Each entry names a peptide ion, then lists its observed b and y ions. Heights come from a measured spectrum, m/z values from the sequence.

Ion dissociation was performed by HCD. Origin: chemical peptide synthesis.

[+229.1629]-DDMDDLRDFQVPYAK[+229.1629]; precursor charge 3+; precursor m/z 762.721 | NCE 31
345.197 5 b1+
354.218 6 y4++
376.276 12 y1+
447.313 6 y2+
460.224 9 b2+
545.755 3 b7++
591.265 1 b3+
603.269 9 b8++
610.376 3 y3+
706.292 9 b4+
707.429 31 y4+
733.422 100 y10++
740.832 10 b10++
790.367 10 b11++
790.935 11 y11++
806.497 2 y5+
821.318 44 b5+
848.449 1 y12++
913.969 7 y13++
971.483 3 y14++
1081.624 2 y7+

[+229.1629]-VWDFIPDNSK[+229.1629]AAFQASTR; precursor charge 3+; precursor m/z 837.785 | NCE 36
175.119 45 y1+
329.239 91 b1+
515.318 18 b2+
630.345 91 b3+
705.389 100 y11++
777.413 64 b4+
780.400 18 y7+
811.428 82 y13++
830.959 9 b10++
851.437 18 y8+
867.970 9 y14++
890.497 55 b5+
901.996 9 b12++
941.505 36 y15++
975.530 9 b13++
999.018 18 y16++
1039.559 9 b14++
1092.058 27 y17++
1102.577 27 b7+
1169.118 18 b17++
1621.850 27 y13+

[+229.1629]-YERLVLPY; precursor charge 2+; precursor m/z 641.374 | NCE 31
182.081 1 y1+
279.134 100 y2+
392.218 9 y3+
393.234 4 b1+
396.234 6 b4++
445.768 28 b5++
502.311 61 b6++
522.276 5 b2+
550.837 25 b7++
678.377 2 b3+
760.472 5 y6+
791.461 1 b4+
889.514 6 y7+
890.530 13 b5+
1003.614 29 b6+

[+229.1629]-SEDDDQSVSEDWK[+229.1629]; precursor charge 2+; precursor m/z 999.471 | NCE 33
317.202 10 b1+
376.276 31 y1+
446.245 12 b2+
561.272 32 b3+
562.355 100 y2+
604.311 2 y8++
676.299 32 b4+
677.382 14 y3+
719.338 2 y10++
791.326 50 b5+
806.425 5 y4+
893.457 23 y5+
919.384 13 b6+
992.525 7 y6+
1006.416 13 b7+
1079.557 8 y7+
1105.485 11 b8+
1192.517 3 b9+
1207.616 13 y8+
1321.559 5 b10+
1322.643 10 y9+
1436.586 21 b11+
1552.696 2 y11+
1622.666 2 b12+

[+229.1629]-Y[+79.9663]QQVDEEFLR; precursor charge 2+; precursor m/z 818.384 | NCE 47
175.119 100 y1+
288.203 14 y2+
435.271 28 y3+
473.200 49 b1+
564.314 18 y4+
601.258 34 b2+
693.357 31 y5+
729.317 35 b3+
808.384 4 y6+
828.385 8 b4+
907.452 3 y7+
943.412 18 b5+
1035.510 1 y8+
1072.455 5 b6+
1201.498 2 b7+

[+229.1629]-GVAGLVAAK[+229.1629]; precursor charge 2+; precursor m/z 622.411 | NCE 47
287.192 73 b1+
376.276 45 y1+
386.260 54 b2+
447.313 28 y2+
457.297 40 b3+
514.319 100 b4+
518.350 31 y3+
617.418 16 y4+
627.403 71 b5+
726.471 33 b6+
730.502 4 y5+
787.524 6 y6+
797.508 15 b7+
858.561 4 y7+
868.545 5 b8+

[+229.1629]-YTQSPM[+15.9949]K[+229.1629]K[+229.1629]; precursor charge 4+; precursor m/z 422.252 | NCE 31
326.545 46 y4+++
355.556 5 y5+++
367.270 16 y2++
376.276 29 y1+
440.788 15 y3++
489.315 100 y4++
494.281 39 b2+
532.831 53 y5++
596.860 4 y6++
622.340 11 b3+
709.372 6 b4+